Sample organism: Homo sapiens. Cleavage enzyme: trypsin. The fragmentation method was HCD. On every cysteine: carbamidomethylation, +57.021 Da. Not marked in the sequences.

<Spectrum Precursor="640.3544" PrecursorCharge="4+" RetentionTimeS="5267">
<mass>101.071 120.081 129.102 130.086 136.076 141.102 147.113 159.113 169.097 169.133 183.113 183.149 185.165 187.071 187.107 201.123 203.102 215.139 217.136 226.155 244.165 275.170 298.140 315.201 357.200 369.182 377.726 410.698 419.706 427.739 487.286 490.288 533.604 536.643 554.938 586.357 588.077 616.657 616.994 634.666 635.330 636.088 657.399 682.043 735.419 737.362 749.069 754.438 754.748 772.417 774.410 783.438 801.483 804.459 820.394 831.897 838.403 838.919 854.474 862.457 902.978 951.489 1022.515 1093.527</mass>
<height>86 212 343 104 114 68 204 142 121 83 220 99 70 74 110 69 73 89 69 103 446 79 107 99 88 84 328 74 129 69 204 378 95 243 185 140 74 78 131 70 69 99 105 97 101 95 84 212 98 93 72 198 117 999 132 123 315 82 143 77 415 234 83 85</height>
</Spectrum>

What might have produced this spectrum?
[Gln->pyro-Glu]-QVSGPERTIPITREEKPAVTAAPK
Confidence: confident
Not ruled out: none in contention

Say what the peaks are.
804.459,y15 2+
244.165,y2
902.978,b16 2+
129.102,y1-H2O
377.726,y8 2+
838.403,b8
536.643,y15 3+
951.489,b9
183.113,a2
754.438,y8
147.113,y1
487.286,y5
783.438,y22 3+
159.113,int. VS-CO
586.357,y6
820.394,b8-H2O
419.706,b8 2+
169.097,int. PA
187.107,int. VS
298.140,b3
657.399,y7
130.086,y1-NH3
226.155,y2-H2O
735.419,y20 3+
315.201,y3
636.088,prec-NH3 4+
737.362,b7
772.417,b22 3+
215.139,int. TI
101.071,imm. Q
369.182,b7 2+
410.698,b8-H2O 2+
774.410,b14 2+
634.666,b17 3+
201.123,int. VT
141.102,int. PA-CO

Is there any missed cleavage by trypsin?
2, located after R7 and R13.

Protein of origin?
Alpha-crystallin B chain (CRYAB, P02511), residues 151 to 174.